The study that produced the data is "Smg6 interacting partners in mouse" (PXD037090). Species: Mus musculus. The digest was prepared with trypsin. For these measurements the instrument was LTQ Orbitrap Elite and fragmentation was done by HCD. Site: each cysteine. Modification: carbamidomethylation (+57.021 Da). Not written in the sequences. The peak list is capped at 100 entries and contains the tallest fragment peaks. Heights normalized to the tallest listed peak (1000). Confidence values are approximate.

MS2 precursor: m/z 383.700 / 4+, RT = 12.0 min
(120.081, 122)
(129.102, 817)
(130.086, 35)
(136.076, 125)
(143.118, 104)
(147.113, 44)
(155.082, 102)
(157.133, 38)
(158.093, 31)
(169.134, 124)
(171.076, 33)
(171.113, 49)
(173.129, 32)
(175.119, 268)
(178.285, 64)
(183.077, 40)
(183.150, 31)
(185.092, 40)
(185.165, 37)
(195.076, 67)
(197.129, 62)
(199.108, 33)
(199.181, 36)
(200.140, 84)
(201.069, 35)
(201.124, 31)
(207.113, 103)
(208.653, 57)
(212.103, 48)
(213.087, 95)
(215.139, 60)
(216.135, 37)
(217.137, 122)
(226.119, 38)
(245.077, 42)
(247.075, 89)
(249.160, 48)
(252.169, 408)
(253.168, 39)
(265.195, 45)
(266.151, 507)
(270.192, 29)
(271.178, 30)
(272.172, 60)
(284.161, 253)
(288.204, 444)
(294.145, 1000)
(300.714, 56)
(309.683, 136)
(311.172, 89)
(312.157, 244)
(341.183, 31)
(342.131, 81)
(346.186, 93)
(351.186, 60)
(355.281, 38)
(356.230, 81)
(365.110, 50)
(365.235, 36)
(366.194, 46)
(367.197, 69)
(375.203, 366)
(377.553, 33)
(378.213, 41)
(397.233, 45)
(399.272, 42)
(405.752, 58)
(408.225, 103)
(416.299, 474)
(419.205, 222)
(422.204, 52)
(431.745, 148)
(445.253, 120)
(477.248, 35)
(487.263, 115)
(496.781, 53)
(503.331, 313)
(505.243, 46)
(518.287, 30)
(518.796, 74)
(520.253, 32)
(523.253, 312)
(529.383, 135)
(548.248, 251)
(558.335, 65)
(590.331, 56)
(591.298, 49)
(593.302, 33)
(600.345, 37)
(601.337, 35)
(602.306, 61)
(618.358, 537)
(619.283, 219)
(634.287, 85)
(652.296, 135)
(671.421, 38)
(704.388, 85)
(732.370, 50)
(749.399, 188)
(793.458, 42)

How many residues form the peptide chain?
A total of 13 residues.

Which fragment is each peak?
- y1-NH3, 158.09
- y1, 175.12
- b2-H2O, 183.08
- internal PD-CO, 185.09
- y3-NH3^2, 200.14
- y3^2, 208.65
- internal PD, 213.09
- internal SK, 216.14
- internal DE, 245.08
- internal MD, 247.08
- y4^2, 252.17
- y2-H2O, 270.19
- y2-NH3, 271.18
- y2, 288.20
- y5^2, 309.68
- b3-H2O, 311.17
- b3-NH3, 312.16
- internal KPD, 341.18
- internal PDE, 342.13
- y6-H2O^2, 366.19
- y6^2, 375.20
- y3-NH3, 399.27
- b4-H2O, 408.23
- y3, 416.30
- y7^2, 431.75
- y8-H2O^2, 487.26
- y4, 503.33
- b5-H2O, 523.25
- y10-H2O^2, 593.30
- y5-H2O, 600.35
- y5-NH3, 601.34
- y10^2, 602.31
- y5, 618.36
- b6-H2O, 652.30
- y6-NH3, 732.37
- y6, 749.40

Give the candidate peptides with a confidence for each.
EAKPDELMDSKLR
Certainty: 0.98
Competing matches: none close
Probable co-eluting peptide: RFDEAIKLR [z=3] - b3 419.21, y4 529.38, b4 548.25, b5 619.28